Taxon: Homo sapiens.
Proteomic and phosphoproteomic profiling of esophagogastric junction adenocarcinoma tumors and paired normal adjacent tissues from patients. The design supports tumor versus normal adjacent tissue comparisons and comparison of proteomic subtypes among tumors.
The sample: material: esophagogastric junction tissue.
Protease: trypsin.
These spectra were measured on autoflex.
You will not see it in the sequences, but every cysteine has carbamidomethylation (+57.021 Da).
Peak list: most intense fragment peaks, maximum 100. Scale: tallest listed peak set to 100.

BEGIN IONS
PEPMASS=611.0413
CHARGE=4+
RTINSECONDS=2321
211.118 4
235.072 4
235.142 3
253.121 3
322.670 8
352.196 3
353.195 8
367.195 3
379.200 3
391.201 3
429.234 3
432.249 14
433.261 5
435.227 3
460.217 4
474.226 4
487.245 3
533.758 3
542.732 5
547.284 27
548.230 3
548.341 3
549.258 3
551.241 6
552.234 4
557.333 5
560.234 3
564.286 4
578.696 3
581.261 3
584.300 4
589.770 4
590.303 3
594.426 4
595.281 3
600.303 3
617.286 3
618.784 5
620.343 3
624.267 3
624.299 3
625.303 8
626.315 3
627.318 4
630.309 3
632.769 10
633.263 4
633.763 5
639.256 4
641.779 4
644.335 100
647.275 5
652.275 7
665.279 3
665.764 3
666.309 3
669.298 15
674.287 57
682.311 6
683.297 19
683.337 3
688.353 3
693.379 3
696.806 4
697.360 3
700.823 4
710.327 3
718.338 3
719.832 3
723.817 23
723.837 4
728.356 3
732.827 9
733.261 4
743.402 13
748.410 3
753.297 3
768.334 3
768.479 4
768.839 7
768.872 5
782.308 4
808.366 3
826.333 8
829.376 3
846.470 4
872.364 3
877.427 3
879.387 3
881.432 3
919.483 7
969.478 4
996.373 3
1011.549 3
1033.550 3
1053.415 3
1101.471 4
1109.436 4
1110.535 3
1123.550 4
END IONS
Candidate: unassigned
Precursor neutral mass: 2440.136 Da